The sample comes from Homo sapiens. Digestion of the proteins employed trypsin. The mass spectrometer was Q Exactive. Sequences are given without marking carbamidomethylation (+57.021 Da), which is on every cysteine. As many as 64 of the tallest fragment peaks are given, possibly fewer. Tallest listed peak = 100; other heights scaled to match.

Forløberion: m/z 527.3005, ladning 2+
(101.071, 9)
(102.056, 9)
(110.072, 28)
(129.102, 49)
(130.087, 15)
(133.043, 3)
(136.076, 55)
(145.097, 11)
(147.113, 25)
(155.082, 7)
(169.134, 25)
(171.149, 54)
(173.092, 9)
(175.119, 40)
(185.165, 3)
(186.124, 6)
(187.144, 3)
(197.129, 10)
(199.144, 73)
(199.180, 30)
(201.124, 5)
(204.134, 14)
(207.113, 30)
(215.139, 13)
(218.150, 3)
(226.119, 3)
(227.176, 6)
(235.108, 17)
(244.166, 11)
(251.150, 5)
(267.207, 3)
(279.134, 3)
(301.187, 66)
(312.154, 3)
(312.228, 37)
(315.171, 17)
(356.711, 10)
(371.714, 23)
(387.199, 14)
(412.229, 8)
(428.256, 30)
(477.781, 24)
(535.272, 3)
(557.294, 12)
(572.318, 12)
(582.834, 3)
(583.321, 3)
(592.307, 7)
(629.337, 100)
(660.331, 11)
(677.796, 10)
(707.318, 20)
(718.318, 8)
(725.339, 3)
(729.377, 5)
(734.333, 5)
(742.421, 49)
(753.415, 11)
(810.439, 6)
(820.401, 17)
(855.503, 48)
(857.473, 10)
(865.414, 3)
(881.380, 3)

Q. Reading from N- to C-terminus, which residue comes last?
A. Lysine (K)

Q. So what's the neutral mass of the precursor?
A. Applying (m/z − 1.00728) × 2 yields 1052.586 Da.

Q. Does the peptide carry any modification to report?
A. No, there is none to report.

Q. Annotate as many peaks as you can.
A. 147.113 (y1+) | 204.134 (y2+) | 301.187 (y3+) | 729.377 (y7+) | 857.473 (y8+) | 197.129 (b2+) | 753.415 (b7+) | 129.102 (y1-H2O+) | 130.087 (y1-NH3+) | 186.124 (y2-H2O+) | 169.134 (a2+)

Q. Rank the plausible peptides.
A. PVKDVVDPGK
How sure: 0.98

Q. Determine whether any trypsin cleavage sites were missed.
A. 1, after K3.